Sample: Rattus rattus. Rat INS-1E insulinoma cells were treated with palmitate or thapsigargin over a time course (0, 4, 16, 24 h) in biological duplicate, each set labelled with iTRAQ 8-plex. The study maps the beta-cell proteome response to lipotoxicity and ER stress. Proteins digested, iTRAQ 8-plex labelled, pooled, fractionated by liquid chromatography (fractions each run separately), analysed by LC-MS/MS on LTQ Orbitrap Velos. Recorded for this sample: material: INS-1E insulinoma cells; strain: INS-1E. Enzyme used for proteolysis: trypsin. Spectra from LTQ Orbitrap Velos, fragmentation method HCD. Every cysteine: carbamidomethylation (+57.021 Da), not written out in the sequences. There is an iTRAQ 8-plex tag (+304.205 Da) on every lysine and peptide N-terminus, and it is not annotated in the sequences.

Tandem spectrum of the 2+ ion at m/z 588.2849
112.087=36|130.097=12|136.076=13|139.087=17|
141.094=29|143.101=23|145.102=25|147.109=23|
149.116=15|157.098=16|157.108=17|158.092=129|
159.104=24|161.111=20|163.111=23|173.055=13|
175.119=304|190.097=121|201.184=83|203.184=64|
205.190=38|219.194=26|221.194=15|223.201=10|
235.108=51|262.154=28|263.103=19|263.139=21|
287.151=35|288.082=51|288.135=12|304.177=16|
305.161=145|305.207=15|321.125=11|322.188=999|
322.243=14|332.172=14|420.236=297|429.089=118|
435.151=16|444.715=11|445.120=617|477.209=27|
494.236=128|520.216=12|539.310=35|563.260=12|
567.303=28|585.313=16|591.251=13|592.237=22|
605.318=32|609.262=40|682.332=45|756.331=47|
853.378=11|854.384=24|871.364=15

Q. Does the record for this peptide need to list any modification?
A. Yes, it carries deamidation on N3.

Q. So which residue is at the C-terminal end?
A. The residue is arginine (R).

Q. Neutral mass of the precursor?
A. 1174.555 Da, where the mass equals 2 times (m/z − 1.00728).

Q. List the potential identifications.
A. DFN(deam)GDFR (confidence 0.99)

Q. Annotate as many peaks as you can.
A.
322.188 y2
175.119 y1
420.236 b1
305.161 y2-17
158.092 y1-17
494.236 y4
288.082 internal-N(deam)GD
235.108 internal-FN(deam)-28
756.331 y6
682.332 b3
609.262 y5
112.087 imm R-17
539.310 a2
567.303 b2
477.209 y4-17
854.384 b5
592.237 y5-17
263.103 internal-FN(deam)
157.108 y1-18
435.151 internal-FN(deam)GD
304.177 y2-18
305.207 cleaved tag
591.251 y5-18
173.055 internal-N(deam)G

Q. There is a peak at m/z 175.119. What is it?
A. m/z 175.119 is due to y1, that is, the last residue (R), charge 1+.

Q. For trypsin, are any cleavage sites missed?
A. No, none.

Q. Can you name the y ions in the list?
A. y1, y2, y4, y5 and y6.

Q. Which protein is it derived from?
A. Protein transport protein SEC23 (Sec23b, A0A8I5ZKS5, Rattus norvegicus), residues 395 to 401; it is shared, with other genes numbering 1.